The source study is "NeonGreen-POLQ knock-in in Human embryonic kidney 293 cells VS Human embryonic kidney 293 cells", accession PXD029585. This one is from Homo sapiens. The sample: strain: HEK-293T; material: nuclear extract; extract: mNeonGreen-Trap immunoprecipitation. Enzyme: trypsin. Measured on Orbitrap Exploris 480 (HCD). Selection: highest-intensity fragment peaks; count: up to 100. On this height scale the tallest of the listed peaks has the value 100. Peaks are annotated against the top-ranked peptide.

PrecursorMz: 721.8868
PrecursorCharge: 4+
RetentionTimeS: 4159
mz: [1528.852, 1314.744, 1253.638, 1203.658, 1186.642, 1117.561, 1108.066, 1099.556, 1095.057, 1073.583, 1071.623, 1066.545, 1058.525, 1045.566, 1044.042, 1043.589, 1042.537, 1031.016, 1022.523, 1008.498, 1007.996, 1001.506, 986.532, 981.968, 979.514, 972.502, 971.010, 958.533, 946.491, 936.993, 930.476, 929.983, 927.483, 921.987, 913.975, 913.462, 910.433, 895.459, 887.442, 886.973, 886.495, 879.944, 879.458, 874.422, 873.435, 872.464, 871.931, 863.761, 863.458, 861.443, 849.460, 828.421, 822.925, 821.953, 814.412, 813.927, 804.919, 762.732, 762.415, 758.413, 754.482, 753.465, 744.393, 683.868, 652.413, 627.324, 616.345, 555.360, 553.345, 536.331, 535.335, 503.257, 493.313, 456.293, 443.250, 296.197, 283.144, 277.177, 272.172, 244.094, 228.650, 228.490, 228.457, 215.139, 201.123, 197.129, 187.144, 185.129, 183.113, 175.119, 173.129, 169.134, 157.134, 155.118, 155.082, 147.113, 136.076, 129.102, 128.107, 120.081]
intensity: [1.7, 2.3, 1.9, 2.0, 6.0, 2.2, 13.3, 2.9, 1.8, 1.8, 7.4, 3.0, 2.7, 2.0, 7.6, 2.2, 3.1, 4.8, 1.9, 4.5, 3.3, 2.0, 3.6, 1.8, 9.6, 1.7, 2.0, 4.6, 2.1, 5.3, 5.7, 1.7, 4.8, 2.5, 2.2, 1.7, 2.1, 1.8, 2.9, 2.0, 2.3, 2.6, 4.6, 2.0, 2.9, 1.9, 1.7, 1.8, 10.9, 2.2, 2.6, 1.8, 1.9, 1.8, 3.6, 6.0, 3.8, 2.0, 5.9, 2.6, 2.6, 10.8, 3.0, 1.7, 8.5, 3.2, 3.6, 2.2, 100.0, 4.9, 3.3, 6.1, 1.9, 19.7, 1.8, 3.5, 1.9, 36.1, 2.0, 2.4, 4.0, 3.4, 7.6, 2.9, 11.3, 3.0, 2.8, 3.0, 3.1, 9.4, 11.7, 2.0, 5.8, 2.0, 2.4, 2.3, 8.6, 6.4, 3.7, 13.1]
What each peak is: 553.345 [y5]; 277.177 [y5++]; 456.293 [y4]; 1108.066 [b20-H2O++]; 173.129 [a2]; 201.123 [b2]; 753.465 [y7]; 979.514 [b17++]; 175.119 [y1]; 136.076 [immonium Y]; 652.413 [y6]; 1071.623 [b9]; 1186.642 [b10]; 762.415 [b6]; 157.134 [AI-CO internal]; 1031.016 [b18++]; 958.533 [b8]; 228.650 [y4++]; 296.197 [b3-H2O]; 183.113 [b2-H2O]; 1042.537 [y10]; 744.393 [b6-H2O]; 185.129 [AI internal]; 1066.545 [b19++]; 197.129 [PV internal]; 215.139 [TL internal]; 187.144 [TL-CO internal]; 244.094 [NE internal]; 1314.744 [b11]; 886.495 [b15++]; 169.134 [PV-CO internal]; 971.010 [b17-NH3++]; 443.250 [b4]; 821.953 [b14++]; 1528.852 [b13]
Best candidate: VTLEYRPVIDKTLNEADCATVPPAIR (99%)
PTMs: none; Error: +0.6 ppm; Share of listed intensity explained: 60%; Backbone bonds with an ion: 18 of 25; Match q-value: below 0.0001; Precursor neutral mass: 2883.518 Da